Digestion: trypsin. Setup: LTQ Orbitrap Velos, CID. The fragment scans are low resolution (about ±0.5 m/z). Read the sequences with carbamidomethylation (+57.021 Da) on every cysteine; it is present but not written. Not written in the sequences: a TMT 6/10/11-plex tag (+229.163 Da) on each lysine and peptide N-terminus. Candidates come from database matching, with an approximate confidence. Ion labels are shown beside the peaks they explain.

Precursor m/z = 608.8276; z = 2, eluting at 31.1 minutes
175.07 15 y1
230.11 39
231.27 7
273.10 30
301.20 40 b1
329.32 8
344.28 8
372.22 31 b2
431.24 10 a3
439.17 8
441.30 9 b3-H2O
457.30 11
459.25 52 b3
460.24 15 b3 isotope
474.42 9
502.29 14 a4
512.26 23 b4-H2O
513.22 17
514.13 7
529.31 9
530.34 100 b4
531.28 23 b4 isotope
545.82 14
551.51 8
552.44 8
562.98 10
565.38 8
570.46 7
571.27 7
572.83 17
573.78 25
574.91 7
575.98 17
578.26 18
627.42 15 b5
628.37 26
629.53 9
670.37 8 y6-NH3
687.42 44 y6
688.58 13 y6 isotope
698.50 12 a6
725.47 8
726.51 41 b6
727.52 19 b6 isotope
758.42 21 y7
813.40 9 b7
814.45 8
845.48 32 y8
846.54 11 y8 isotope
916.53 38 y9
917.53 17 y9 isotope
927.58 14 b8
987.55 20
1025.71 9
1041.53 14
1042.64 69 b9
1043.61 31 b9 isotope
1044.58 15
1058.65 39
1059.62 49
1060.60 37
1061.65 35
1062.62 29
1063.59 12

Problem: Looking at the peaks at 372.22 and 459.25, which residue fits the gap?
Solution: A difference of 87.03 is observed; it matches serine (S), residue mass 87.03.

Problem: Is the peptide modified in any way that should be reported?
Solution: No modification to report.

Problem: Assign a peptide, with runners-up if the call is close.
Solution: AASAPVSNDR (prob. 99%)

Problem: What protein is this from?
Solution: Cyclic nucleotide-binding domain-containing protein (PECAL_5P17520, A0A8J2SZN1), residues 371 to 380.

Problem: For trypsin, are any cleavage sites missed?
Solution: Count: 0.

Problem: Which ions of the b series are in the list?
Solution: b1, b2, b3, b4, b5, b6, b7, b8 and b9.

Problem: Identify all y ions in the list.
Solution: y1, y6, y7, y8 and y9.